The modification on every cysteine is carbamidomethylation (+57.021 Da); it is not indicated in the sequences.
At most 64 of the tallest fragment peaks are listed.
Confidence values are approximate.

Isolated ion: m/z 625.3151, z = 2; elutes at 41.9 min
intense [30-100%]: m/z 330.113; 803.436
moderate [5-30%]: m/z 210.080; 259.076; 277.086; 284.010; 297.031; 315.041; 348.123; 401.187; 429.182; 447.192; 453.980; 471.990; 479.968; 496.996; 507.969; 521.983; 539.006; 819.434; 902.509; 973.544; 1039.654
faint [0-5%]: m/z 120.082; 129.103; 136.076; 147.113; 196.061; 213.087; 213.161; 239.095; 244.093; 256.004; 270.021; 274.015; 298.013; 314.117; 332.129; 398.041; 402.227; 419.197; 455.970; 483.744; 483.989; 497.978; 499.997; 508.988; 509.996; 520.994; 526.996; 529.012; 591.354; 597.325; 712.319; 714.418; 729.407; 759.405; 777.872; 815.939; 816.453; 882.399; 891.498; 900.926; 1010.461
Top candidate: EM[Oxidation]AVPDSLLMK
Posterior probability: 0.99
Lower-ranked matches: none in contention
PTMs: oxidation on M2
Calculated monoisotopic mass: 1248.6094 Da
Intensity explained: 45%
Source protein: Adenylate kinase 8 (AK8, Q96MA6)
Location: 324-334
Taxon: Homo sapiens
Precursor neutral mass: 1248.616 Da
Fragment annotation: 129.103 [y1-H2O], 147.113 [y1], 213.087 [b2-CH4SO], 259.076 [b2-H2O], 277.086 [b2], 330.113 [b3-H2O], 348.123 [b3], 402.227 [y7++], 419.197 [a4], 429.182 [b4-H2O], 447.192 [b4], 591.354 [y5], 803.436 [y7], 902.509 [y8], 973.544 [y9]

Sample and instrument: Sample species: Homo sapiens. Enzymatic digestion was performed using trypsin. Dissociation method: HCD.